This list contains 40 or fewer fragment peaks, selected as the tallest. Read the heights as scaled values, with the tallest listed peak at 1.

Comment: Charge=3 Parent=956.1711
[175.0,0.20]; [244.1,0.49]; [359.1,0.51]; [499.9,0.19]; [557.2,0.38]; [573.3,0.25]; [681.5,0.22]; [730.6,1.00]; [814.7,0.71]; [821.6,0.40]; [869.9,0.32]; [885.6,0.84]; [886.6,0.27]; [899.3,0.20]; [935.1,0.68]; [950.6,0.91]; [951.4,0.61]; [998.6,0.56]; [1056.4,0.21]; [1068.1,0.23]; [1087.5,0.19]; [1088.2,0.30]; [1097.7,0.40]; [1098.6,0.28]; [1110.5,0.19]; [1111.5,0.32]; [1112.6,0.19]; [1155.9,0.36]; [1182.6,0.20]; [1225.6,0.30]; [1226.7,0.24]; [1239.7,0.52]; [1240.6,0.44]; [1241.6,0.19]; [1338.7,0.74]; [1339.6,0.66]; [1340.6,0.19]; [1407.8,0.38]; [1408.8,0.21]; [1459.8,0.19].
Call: SPNREWEVLQPAPHQVITNLPEGVR
Confidence: very high
PTMs: none; Precursor error: +1.0 ppm; Matched intensity: 63%; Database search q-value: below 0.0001; Protein match: Nuclear receptor corepressor 1 (Ncor1, Q60974); Position in protein: 1011-1035; Neutral mass: 2865.491 Da
Labelled peaks: 175.0 y1; 557.2 y5; 1097.7 y10; 1225.6 y11; 1459.8 y13; 730.6 y13^2; 814.7 y15^2; 899.3 b7; 1111.5 b9; 1239.7 b10; 1407.8 b12; 821.6 b14^2; 1155.9 b20^2; 499.9 b8^2 or y9^2; 885.6 y8 or b15^2; 935.1 y17^2 or b16^2; 998.6 y9 or b8; 950.6 parent-H2O^3; 1098.6 y10 isotope; 1112.6 b9 isotope; 1226.7 y11 isotope; 1240.6 b10 isotope; 1408.8 b12 isotope

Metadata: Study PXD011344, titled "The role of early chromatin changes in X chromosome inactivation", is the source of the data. Source organism: Mus musculus. Conditions of this sample: strain: TX1072 female embryonic stem cell line or derived clone; material: embryonic stem cell nuclear extract; extract: anti-FLAG immunoprecipitation, on-bead digest. Protease used: trypsin. The fragmentation method was HCD, and the measurements were made on Orbitrap Fusion. Fragment masses are of low resolution, good to about 0.5 m/z.